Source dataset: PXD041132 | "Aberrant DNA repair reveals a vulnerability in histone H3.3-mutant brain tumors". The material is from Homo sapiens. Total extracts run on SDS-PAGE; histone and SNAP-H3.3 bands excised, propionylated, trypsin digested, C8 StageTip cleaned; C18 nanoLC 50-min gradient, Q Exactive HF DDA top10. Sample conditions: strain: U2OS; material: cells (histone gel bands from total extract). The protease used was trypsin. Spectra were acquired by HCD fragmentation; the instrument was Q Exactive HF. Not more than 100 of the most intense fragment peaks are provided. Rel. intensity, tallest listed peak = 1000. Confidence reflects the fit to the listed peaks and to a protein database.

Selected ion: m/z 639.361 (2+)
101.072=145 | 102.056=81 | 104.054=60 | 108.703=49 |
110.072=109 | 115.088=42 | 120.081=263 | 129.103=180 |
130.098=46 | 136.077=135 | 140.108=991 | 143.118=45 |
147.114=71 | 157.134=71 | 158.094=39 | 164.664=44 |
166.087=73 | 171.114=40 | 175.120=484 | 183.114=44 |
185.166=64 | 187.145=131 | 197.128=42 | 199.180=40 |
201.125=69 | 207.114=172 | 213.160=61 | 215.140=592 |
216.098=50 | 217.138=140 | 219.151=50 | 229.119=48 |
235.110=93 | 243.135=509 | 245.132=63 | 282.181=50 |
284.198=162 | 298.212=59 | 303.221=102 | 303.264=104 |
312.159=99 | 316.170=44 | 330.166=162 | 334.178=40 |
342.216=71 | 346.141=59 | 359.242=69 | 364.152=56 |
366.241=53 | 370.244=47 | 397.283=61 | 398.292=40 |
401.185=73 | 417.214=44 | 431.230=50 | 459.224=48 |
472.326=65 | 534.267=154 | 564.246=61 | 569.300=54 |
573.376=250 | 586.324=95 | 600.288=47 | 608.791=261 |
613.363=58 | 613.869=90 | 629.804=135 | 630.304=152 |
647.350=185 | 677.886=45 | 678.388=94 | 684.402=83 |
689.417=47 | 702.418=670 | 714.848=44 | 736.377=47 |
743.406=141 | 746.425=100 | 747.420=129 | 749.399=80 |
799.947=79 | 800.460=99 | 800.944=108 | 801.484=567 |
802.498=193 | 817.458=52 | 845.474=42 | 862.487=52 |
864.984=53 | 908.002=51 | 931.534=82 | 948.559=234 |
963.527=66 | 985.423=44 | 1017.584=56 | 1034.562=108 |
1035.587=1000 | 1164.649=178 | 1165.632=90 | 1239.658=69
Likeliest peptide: IESFVETLK[Propionyl]R (0.90)
Calculated mass: 1276.7027 Da
Share of listed intensity explained: 47%
Cleavages seen: 8 of 9
Matched peaks: {"175.12": "y1+", "359.24": "y2+", "472.33": "y3+", "573.38": "y4+", "702.42": "y5+", "801.48": "y6+", "948.56": "y7+", "1035.59": "y8+", "243.14": "b2+", "330.17": "b3+", "158.09": "y1-NH3+", "342.22": "y2-NH3+", "684.40": "y5-H2O+", "931.53": "y7-NH3+", "1017.58": "y8-H2O+", "312.16": "b3-H2O+", "459.22": "b4-H2O+", "215.14": "a2+", "201.13": "internal VE-CO", "207.11": "internal SF-CO", "229.12": "internal VE", "235.11": "internal SF", "298.21": "internal LK[Propionyl]", "316.17": "internal SFV-H2O", "334.18": "internal SFV", "346.14": "internal ESF-H2O", "364.15": "internal ESF", "102.06": "immonium E", "120.08": "immonium F"}